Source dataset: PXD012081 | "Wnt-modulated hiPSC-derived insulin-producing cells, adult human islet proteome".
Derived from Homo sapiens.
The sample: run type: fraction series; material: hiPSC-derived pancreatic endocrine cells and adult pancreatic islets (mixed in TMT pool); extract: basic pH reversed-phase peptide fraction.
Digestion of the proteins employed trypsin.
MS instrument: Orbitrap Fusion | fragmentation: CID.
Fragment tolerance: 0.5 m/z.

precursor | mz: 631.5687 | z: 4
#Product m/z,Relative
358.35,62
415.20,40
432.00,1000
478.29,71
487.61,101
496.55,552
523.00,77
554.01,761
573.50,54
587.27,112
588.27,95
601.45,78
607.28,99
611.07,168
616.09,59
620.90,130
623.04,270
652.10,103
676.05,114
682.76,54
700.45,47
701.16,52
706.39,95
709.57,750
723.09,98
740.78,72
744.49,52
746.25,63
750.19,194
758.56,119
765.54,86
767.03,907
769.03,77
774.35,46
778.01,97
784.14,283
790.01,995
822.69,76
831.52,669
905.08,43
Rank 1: [TMT6plex]-QK[TMT6plex]NTNEEDDEVREAMTR
Probability: 0.99
Molecular formula: C96[13C]8H173N29[15N]2O39S
Precursor mass error: +0.8 ppm
Explained intensity: 63%
Backbone bonds with an ion: 11 of 16
Source protein: Double-strand break repair protein MRE11 (MRE11, P49959)
Location: 509-525
Taxon: Homo sapiens
Measured neutral mass: 2522.246 Da
Peak labels: 432.00: y7++, 478.29: y4, 496.55: y8++, 523.00: b5++, 554.01: y9++, 587.27: b6++, 607.28: y5, 652.10: b7++, 676.05: y11++, 706.39: b14+++, 709.57: b8++, 750.19: b15+++, 767.03: b9++, 831.52: b10++, 905.08: y15++